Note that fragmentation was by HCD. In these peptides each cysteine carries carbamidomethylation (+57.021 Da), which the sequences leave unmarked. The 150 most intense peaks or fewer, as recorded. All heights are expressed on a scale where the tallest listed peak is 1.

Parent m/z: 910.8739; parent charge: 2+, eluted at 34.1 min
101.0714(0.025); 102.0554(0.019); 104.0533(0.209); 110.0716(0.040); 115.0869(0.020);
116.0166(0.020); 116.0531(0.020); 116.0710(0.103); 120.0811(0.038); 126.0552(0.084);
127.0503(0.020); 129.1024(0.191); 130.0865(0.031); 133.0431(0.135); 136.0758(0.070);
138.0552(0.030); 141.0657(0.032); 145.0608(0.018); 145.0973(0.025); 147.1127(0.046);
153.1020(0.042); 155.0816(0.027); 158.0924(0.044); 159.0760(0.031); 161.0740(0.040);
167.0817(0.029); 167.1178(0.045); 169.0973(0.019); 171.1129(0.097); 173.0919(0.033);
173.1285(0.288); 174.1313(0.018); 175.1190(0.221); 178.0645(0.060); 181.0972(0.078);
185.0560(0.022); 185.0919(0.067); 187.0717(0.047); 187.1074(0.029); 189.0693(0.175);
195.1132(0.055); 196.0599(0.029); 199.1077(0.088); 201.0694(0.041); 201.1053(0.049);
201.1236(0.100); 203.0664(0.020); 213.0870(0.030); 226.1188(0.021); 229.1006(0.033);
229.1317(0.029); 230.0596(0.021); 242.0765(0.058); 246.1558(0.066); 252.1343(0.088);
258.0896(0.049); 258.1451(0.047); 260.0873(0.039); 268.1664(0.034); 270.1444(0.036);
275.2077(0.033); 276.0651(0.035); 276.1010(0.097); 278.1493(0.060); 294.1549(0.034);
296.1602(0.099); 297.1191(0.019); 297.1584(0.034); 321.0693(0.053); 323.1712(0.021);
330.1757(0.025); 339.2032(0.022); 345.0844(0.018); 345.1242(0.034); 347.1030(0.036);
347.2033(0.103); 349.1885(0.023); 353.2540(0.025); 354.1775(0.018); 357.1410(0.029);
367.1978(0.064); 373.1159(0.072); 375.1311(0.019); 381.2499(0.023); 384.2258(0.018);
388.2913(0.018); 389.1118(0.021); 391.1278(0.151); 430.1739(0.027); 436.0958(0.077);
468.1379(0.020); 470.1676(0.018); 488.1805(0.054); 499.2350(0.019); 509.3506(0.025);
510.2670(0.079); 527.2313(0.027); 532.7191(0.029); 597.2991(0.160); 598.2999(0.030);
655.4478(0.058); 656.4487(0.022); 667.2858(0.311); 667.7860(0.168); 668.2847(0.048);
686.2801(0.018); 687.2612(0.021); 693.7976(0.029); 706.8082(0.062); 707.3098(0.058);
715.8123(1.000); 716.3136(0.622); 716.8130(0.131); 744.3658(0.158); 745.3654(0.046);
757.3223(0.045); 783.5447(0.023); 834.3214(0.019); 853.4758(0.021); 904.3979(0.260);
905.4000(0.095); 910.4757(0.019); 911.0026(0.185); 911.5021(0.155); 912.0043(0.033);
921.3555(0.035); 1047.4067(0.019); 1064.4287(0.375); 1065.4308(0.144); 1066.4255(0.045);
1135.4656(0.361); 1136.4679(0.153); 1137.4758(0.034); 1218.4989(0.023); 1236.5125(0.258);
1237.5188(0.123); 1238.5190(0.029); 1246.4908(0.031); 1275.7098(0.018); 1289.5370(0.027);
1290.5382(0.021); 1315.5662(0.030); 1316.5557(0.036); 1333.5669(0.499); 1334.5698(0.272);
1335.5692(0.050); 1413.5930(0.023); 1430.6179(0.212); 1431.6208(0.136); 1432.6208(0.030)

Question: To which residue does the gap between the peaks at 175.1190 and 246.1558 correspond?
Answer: For a gap of 71.0368, the match is alanine (A), with residue mass 71.0371.

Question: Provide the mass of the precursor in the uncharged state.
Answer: That works out to 1819.733 Da: (m/z − 1.00728) × 2.

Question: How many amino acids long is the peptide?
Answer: Number of residues: 16.

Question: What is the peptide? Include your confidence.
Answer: MGSDPPTACCFSYTAR - 0.99

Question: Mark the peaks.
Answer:
715.8123 → y12^2
716.3136 → y12^2 13C
1333.5669 → y11
1064.4287 → y8
1135.4656 → y9
667.2858 → y11^2
1334.5698 → y11 13C
904.3979 → y7
1236.5125 → y10
175.1190 → y1
1430.6179 → y12
104.0533 → immonium M
189.0693 → b2
667.7860 → y11^2 13C
597.2991 → y5
744.3658 → y6
1136.4679 → y9 13C
391.1278 → b4
1065.4308 → y8 13C
1431.6208 → y12 13C
133.0431 → immonium C(cam)
716.8130 → y12^2 13C2
1237.5188 → y10 13C
347.2033 → y3
296.1602 → int PPT
276.1010 → b3
171.1129 → int PT-28
905.4000 → y7 13C
199.1077 → int PT
252.1343 → int PTA-18
510.2670 → y4
181.0972 → int PT-18
373.1159 → b4-18
136.0758 → immonium Y
185.0919 → int DP-28
246.1558 → y2
367.1978 → int PPTA
706.8082 → y12-18^2
278.1493 → int PPT-18
707.3098 → y12-18^2 13C
242.0765 → int GSD-18
195.1132 → int PP
488.1805 → b5
321.0693 → int CC
1335.5692 → y11 13C2
258.0896 → b3-18
668.2847 → y11^2 13C2
745.3654 → y6 13C
1066.4255 → y8 13C2
167.1178 → int PP-28
757.3223 → b8
158.0924 → y1-17
161.0740 → a2
260.0873 → int GSD
120.0811 → immonium F
270.1444 → int PTA
1137.4758 → y9 13C2
173.0919 → int TA
1315.5662 → y11-18
1432.6208 → y12 13C2
598.2999 → y5 13C
213.0870 → int DP
357.1410 → int GSDP
532.7191 → y8^2
1238.5190 → y10 13C2
229.1317 → y2-17
527.2313 → int PPTAC
155.0816 → int TA-18
430.1739 → int PTAC
330.1757 → y3-17
145.0973 → int TA-28
1413.5930 → y12-17
1218.4989 → y10-18
185.0560 → int SD-18
687.2612 → int PPTACC
203.0664 → int SD
127.0503 → int GS-18
468.1379 → int CCF
1047.4067 → y8-17
686.2801 → b7
145.0608 → int GS
470.1676 → b5-18

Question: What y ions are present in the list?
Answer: y1, y2, y3, y4, y5, y6, y7, y8, y9, y10, y11 and y12.

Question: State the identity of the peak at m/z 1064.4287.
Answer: At m/z 1064.4287: y8, corresponding to the last 8 residues (CCFSYTAR), charge 1+.